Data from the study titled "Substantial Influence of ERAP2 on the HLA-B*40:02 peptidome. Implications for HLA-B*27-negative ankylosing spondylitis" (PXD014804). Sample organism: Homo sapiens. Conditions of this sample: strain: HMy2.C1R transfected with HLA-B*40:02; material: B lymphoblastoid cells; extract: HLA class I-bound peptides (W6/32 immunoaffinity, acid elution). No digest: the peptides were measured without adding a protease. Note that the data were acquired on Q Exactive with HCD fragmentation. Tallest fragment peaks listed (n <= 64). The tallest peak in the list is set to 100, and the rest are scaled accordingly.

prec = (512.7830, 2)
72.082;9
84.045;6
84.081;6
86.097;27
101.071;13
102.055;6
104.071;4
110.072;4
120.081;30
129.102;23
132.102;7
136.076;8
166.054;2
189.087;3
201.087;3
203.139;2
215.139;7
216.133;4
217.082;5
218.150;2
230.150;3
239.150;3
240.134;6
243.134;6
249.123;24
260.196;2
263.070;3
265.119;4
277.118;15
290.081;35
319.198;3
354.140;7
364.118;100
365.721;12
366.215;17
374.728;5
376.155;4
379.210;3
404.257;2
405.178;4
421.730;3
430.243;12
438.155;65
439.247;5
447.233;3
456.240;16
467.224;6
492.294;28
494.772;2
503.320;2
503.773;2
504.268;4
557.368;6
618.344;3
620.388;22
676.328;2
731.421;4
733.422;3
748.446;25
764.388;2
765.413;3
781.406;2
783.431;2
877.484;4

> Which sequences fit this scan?
1. FEQKGFRL (confidence 99%)

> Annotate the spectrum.
y1 = 132.102; y4 = 492.294; y5 = 620.388; y6 = 748.446; y6++ = 374.728; y7 = 877.484; y7++ = 439.247; b2 = 277.118; b3 = 405.178; b7++ = 447.233; y6-NH3 = 731.421; y6-NH3++ = 366.215; y7-H2O++ = 430.243; a2 = 249.123; prec-H2O++ = 503.773; prec-NH3++ = 504.268; imm E-H2O = 84.045; imm K-NH3 = 84.081; imm L/I = 86.097; imm Q = 101.071; imm E = 102.055; imm F = 120.081